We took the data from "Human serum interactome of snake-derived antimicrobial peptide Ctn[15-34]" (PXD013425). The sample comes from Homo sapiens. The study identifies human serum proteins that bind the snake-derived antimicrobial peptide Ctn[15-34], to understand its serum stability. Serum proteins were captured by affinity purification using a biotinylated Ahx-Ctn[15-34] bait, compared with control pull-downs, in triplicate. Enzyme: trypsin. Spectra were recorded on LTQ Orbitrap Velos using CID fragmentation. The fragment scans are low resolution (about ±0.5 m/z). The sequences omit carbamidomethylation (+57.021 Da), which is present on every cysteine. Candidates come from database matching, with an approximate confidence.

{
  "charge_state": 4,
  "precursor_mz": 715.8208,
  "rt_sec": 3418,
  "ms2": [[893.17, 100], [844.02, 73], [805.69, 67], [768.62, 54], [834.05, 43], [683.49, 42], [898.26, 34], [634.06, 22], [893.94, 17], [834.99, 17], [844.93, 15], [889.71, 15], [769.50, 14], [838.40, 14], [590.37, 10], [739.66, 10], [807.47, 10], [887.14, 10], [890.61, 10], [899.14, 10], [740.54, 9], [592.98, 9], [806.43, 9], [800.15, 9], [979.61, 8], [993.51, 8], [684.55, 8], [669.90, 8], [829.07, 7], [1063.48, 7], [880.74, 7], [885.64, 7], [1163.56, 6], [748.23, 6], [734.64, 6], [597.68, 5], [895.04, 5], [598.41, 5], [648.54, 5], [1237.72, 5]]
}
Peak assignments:
590.37 → y5
807.47 → y7 +GC
993.51 → y9 +GE
634.06 → y11^2 +SW
683.49 → y12^2 +V
768.62 → y14^2 +GI
834.05 → y15^2 +M
898.26 → y16^2 +Q
979.61 → y17^2 +Y
805.69 → y20^3 +N[+0.9840]RW
844.02 → y21^3 +N
893.17 → y22^3 +F
597.68 → b9^2
748.23 → b12^2 +MGI
1063.48 → y18-H2O^2
Best hit: SPFNN[+0.9840]RWYQMGIVSWGEGCDRDGK - outside chance, 35% or SPFN[+0.9840]NRWYQMGIVSWGEGCDRDGK - outside chance, 30% or SPFNNRWYQ[+0.9840]MGIVSWGEGCDRDGK - outside chance, 25% or something unlisted - outside chance, 10%